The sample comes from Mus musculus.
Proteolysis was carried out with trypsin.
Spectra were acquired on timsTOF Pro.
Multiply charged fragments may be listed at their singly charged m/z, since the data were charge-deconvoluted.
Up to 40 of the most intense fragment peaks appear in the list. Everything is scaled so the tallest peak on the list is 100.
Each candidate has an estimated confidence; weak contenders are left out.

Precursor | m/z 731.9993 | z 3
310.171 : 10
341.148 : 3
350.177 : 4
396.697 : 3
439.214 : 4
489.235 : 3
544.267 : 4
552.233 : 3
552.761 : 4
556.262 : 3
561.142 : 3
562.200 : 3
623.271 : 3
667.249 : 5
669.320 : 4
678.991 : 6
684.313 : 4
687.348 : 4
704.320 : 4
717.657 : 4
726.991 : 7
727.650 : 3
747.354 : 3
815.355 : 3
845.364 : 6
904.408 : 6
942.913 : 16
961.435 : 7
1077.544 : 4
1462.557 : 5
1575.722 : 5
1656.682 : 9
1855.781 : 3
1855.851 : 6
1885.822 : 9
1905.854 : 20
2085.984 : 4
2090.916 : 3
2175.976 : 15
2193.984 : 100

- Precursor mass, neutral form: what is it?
  Take the m/z, subtract 1.00728, multiply what remains by 3, and you get 2192.976 Da.

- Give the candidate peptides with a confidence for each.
  C(cam)KGC(cam)LKDIEEGDHNVEYK [99%]

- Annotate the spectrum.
  y2: 310.171
y3: 439.214
b9²⁺: 552.761
b6: 747.354
b7-NH3: 845.364
y7: 904.408
b16²⁺: 942.913
y8: 961.435
y13: 1575.722
b14: 1656.682
y16: 1905.854
prec: 2193.984

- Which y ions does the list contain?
  y2, y3, y7, y8, y13 and y16.

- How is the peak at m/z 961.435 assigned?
  Peak at m/z 961.435, assigned y8: the last 8 residues (GDHNVEYK), charge 1+.